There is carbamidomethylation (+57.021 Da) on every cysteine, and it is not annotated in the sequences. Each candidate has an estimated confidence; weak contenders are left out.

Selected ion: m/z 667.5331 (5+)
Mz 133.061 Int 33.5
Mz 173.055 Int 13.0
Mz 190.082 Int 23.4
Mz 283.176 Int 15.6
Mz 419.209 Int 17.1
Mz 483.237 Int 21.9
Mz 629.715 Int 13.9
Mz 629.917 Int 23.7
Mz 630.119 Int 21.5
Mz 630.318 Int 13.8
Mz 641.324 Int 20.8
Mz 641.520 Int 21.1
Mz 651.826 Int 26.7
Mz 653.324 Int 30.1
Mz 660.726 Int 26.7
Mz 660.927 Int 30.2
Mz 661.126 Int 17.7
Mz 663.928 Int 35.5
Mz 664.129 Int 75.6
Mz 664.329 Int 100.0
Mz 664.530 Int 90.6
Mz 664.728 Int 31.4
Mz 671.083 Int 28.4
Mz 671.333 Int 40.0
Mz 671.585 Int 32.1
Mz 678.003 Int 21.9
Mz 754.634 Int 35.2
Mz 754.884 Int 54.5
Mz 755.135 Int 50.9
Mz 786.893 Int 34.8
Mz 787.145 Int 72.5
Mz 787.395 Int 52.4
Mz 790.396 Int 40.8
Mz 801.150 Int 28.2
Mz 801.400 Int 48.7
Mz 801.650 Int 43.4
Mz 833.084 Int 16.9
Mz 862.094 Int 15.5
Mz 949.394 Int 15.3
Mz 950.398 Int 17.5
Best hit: PGKPEGSPSQGGNKPQGPPPHPGKPQGPPPQEGN
Estimated confidence: 0.60
Not ruled out: none found
Neutral mass: 3332.629 Da
Interpreted peaks:
- 664.329: parent-NH3⁵⁺ iso1
- 664.530: parent-NH3⁵⁺ iso2
- 664.129: parent-NH3⁵⁺
- 790.396: y24³⁺
- 663.928: parent-H2O⁵⁺
- 133.061: y1
- 664.728: parent-NH3⁵⁺ iso3
- 653.324: b7
- 651.826: y13²⁺
- 190.082: y2
- 483.237: b10²⁺
- 678.003: b21³⁺
- 419.209: b9²⁺
- 833.084: y25³⁺
- 283.176: b3
- 862.094: y26³⁺
- 173.055: y2-NH3

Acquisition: The sample originates from Homo sapiens. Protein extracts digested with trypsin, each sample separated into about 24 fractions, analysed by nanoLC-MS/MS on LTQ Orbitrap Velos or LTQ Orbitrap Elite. Fragmentation type: HCD.